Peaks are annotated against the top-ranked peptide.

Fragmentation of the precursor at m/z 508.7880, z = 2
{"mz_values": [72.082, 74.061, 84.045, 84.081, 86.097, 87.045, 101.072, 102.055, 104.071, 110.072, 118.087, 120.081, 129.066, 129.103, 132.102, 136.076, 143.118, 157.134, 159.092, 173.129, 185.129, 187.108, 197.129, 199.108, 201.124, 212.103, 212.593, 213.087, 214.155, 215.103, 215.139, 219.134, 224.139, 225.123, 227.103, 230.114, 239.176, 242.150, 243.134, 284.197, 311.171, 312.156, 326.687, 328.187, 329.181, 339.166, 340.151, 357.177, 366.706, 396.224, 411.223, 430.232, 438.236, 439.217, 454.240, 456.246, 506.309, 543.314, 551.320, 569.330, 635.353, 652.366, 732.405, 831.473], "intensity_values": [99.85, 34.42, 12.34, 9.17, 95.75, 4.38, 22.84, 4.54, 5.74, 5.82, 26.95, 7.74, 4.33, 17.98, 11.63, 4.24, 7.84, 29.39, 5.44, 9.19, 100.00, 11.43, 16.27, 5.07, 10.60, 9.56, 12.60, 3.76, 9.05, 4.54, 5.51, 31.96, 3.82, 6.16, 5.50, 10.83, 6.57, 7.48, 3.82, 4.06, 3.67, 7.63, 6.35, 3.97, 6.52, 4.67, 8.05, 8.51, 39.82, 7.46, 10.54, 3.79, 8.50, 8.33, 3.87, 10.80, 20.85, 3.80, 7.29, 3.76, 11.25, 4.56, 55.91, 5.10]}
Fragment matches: 118.087 (y(1) +V); 219.134 (y(2) +T); 242.150 (b(2) +QL); 357.177 (b(3) +D); 456.246 (b(4) +V); 569.330 (b(5) +L); 201.124 (y(2)-H2O); 430.232 (y(4)-H2O); 543.314 (y(5)-H2O); 224.139 (b(2)-H2O); 225.123 (b(2)-NH3); 339.166 (b(3)-H2O); 340.151 (b(3)-NH3); 438.236 (b(4)-H2O); 439.217 (b(4)-NH3); 551.320 (b(5)-H2O); 652.366 (b(6)-H2O); 101.072 (a(1)); 214.155 (a(2)); 329.181 (a(3)); 187.108 (int. DV-CO); 197.129 (int. LT-H2O); 212.103 (int. TQ-H2O); 215.103 (int. DV); 215.139 (int. LT); 230.114 (int. TQ); 328.187 (int. LDV); 72.082 (imm. V); 74.061 (imm. T); 84.045 (imm. Q-NH3); 86.097 (imm. L/I)
Proposed sequence: QLDVLTQTV
Posterior probability: 0.99
PTMs: none; Elemental formula: C44H77N11O16; Calculated mass: 1015.5550 Da; Cleavages seen: 6 of 8; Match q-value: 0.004; Protein: POC1 centriolar protein homolog A (POC1A, Q8NBT0); Protein's organism: Homo sapiens; Observed mass: 1015.561 Da

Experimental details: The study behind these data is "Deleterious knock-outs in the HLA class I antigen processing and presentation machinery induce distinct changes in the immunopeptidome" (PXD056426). The sample was obtained from Homo sapiens. Sample details: strain: HAP1; material: cultured cells; extract: HLA class I immunopeptides (W6/32 immunoprecipitation). The peptides went into the measurement without being digested by a protease. Instrument used: Q Exactive HF. Fragmentation used: HCD.